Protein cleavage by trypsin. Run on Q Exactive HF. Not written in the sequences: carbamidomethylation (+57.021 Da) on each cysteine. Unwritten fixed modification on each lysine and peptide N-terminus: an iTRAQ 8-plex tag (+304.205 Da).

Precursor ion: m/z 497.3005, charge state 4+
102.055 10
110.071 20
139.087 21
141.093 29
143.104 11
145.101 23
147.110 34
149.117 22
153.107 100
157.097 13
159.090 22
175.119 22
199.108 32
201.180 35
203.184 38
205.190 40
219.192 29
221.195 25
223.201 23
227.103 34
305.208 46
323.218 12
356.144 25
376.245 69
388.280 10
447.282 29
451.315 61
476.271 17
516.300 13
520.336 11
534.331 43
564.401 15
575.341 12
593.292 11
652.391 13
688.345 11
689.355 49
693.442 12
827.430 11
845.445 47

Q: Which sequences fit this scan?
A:
1. AASTKPEEIK: high, 99%

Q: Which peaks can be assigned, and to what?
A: imm E 102.055, tag ion 305.208, internal PEE 356.144, b1 376.245, b2 447.282, y1 451.315, b3-H2O 516.300, b5 2+ 534.331, y2 564.401, y3 693.442